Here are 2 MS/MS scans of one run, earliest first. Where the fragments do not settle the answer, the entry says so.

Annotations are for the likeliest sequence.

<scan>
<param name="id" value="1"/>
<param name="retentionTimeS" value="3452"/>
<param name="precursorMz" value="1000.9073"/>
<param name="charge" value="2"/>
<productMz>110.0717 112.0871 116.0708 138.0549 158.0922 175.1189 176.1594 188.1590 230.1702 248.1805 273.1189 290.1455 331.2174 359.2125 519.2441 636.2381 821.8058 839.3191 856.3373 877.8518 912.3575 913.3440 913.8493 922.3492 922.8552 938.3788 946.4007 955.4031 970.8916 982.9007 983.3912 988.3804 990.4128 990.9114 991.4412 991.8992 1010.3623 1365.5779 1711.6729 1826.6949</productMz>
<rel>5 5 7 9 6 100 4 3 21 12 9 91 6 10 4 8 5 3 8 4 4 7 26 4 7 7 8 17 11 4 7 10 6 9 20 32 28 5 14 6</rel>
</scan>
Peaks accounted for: no assignments
Plausible peptides: no peptide assigned

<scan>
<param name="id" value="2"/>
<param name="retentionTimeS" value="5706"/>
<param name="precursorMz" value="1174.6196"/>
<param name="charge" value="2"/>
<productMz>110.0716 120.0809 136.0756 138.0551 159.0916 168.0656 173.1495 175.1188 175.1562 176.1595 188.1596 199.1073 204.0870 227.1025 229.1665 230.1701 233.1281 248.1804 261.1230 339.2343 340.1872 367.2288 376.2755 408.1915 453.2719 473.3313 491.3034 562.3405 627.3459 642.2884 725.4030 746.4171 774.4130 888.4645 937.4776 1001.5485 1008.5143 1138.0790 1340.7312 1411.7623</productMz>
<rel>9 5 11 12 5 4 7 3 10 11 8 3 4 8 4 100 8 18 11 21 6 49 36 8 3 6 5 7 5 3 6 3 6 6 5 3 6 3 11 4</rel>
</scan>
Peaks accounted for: y1 (376.2755); y2 (491.3034); y3 (562.3405); y4 (725.4030); y5 (888.4645); y6 (1001.5485); y9 (1340.7312); y10 (1411.7623); b1 (367.2288); b3 (627.3459); b4 (774.4130); b5 (937.4776); b6 (1008.5143); a1 (339.2343); a4 (746.4171); PE-CO internal (199.1073); PE internal (227.1025); PY-CO internal (233.1281); PY internal (261.1230); PEL internal (340.1872); PYF internal (408.1915); PELL internal (453.2719); PYFYA internal (642.2884); H immonium (110.0716); F immonium (120.0809); Y immonium (136.0756); intact tag (230.1701)
Plausible peptides:
* [+229.1629]-HPYFYAPELLYYAN[+0.9840]K[+229.1629] | very strong, 99%
Elemental formula: C110[13C]8H164N20[15N]2O28 | Order not shown by the fragments: P2-Y3, P7-L9

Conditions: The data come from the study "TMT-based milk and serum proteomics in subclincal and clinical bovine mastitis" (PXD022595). This one is from Bos taurus. BCA protein assay; 35 µg protein reduced (DTT), alkylated (IAA), acetone-precipitated, trypsin-digested; TMT sixplex labelling with pooled internal standard; DDA LC-MS/MS on Q Exactive. The sample: material: serum. Digestion was done with trypsin. Data were collected on Q Exactive.